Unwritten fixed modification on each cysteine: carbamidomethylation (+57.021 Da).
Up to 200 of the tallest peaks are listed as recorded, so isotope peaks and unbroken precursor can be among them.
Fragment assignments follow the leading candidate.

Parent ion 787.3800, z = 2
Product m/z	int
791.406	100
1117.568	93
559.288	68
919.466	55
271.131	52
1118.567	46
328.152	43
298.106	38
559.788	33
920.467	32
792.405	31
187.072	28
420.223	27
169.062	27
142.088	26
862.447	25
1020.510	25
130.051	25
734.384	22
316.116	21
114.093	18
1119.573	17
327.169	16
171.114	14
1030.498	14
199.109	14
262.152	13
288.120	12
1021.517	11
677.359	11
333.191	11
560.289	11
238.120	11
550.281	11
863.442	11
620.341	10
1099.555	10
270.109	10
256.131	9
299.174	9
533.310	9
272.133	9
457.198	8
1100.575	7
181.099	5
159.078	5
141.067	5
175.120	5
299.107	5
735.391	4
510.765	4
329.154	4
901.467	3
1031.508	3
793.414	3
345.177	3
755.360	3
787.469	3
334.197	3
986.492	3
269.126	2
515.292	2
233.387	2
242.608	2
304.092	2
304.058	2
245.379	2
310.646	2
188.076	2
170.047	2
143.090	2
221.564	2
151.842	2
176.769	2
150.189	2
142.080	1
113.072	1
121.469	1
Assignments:
mz,ion
175.120,y1+
262.152,y2+
333.191,y3+
420.223,y4+
533.310,y5+
620.341,y6+
677.359,y7+
734.384,y8+
791.406,y9+
862.447,y10+
919.466,y11+
1020.510,y12+
510.765,y12++
1117.568,y13+
559.288,y13++
142.088,b1+
271.131,b2+
328.152,b3+
457.198,b4+
515.292,y5-H2O+
901.467,y11-H2O+
1099.555,y13-H2O+
550.281,y13-H2O++
114.093,a1+
141.067,internal-TG-H2O
159.078,internal-TG
169.062,internal-EG-H2O
171.114,internal-PT-CO
181.099,internal-PT-H2O
187.072,internal-EG
199.109,internal-PT
238.120,internal-PTG-H2O
256.131,internal-PTG
298.106,internal-EGE-H2O
316.116,internal-EGE
327.169,internal-PTGA
345.177,internal-GSLS
143.090,b1+ iso1
188.076,internal-EG iso1
272.133,b2+ iso1
299.107,internal-EGE-H2O iso1
329.154,b3+ iso1
334.197,y3+ iso1
559.788,y13++ iso1
560.289,y13++ iso2
735.391,y8+ iso1
792.405,y9+ iso1
793.414,y9+ iso2
920.467,y11+ iso1
1021.517,y12+ iso1
1118.567,y13+ iso1
1119.573,y13+ iso2
Sequence: [Acetyl]-VEGEPTGAGGGSLSASR (prob. 99%)
Modified residues: acetylation on the N-terminus; Elemental formula: C63H104N20O27; Mass error: +4.7 ppm; Protein: PDZ domain-containing protein GIPC2 (GIPC2, Q8TF65); Protein positions: 20-36; Stretches of unproven order: none

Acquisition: The sample was sourced from Homo sapiens. Precursors were fragmented using HCD.